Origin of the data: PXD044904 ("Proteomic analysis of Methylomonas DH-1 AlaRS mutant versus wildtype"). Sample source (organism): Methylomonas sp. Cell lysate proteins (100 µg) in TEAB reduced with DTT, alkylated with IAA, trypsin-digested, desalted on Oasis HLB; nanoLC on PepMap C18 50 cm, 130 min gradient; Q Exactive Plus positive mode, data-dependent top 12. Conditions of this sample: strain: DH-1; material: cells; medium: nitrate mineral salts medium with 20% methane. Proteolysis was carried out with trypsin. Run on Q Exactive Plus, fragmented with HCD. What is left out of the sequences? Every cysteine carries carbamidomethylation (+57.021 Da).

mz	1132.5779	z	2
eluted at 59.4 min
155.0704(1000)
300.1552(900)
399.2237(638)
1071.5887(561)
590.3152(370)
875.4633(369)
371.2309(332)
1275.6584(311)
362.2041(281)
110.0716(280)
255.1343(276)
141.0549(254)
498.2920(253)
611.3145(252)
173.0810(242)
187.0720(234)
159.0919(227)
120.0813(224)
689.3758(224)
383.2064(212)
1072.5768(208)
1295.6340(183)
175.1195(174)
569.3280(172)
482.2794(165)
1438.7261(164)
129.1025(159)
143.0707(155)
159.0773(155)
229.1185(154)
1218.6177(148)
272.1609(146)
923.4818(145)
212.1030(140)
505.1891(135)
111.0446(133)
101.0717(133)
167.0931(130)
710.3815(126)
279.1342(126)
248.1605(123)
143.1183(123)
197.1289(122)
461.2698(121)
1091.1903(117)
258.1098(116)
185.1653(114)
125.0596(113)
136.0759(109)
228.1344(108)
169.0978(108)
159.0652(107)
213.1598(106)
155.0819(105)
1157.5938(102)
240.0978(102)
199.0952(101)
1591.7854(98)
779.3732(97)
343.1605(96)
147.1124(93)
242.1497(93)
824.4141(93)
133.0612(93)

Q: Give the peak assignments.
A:
* 147.11 = y(1) +K
* 248.16 = y(2) +T
* 362.20 = y(3) +N
* 461.27 = y(4) +V
* 590.32 = y(5) +E
* 689.38 = y(6) +V
* 875.46 = y(7) +W
* 1071.59 = y(9) +PV
* 1275.66 = y(11) +GF
* 1438.73 = y(12) +Y
* 187.07 = b(2) +DA
* 300.16 = b(3) +L
* 399.22 = b(4) +V
* 498.29 = b(5) +V
* 569.33 = b(6) +A
* 129.10 = y(1)-H2O
* 159.08 = a(2)
* 272.16 = a(3)
* 371.23 = a(4)
* 185.17 = internal LV-CO
* 197.13 = internal PV
* 213.16 = internal LV
* 229.12 = internal VE
* 240.10 = internal EQ-H2O
* 258.11 = internal EQ
* 343.16 = internal EVN
* 383.21 = internal PVW
* 482.28 = internal PVWV
* 611.31 = internal PVWVE
* 101.07 = imm. Q
* 120.08 = imm. F
* 136.08 = imm. Y
* 159.09 = imm. W

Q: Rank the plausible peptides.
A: DALVVAEQYGFPVWVEVNTK (very high, 99%)

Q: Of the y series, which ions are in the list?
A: y1, y2, y3, y4, y5, y6, y7, y9, y11 and y12.